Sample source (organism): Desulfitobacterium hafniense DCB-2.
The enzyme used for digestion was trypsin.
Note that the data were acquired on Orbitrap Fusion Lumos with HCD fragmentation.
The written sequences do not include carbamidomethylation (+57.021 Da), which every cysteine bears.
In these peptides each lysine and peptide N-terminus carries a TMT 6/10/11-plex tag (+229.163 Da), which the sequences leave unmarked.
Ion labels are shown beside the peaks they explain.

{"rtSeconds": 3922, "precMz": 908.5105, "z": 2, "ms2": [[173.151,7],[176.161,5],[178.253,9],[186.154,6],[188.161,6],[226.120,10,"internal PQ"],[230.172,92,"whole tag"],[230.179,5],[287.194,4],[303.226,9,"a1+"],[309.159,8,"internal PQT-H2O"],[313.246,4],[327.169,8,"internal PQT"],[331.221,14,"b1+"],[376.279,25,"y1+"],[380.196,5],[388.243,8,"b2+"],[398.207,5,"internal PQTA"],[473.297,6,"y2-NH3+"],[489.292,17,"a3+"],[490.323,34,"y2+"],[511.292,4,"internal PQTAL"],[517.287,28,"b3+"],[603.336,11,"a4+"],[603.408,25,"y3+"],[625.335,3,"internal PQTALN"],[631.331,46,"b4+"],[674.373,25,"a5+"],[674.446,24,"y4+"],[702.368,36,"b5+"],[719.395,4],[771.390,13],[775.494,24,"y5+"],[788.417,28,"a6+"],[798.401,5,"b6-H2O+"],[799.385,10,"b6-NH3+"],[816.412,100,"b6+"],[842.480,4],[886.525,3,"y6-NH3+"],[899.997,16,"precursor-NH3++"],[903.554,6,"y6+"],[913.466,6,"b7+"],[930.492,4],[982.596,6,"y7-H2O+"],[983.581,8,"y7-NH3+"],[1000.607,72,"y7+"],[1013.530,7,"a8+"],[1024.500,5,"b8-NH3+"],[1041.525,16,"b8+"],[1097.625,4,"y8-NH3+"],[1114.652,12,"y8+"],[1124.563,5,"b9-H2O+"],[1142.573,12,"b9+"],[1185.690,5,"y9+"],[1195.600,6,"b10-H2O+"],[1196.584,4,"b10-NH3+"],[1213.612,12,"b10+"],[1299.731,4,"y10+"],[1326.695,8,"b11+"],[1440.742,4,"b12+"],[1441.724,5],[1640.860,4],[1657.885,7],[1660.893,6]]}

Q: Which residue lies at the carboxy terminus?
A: It is lysine (K).

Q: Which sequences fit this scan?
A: TGENANPQTALNK
Certainty: confident
Other contenders: none

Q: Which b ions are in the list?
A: b1, b2, b3, b4, b5, b6, b7, b8, b9, b10, b11 and b12.

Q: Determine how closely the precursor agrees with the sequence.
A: From the calculated m/z, 908.5019, an error of +9.5 ppm follows.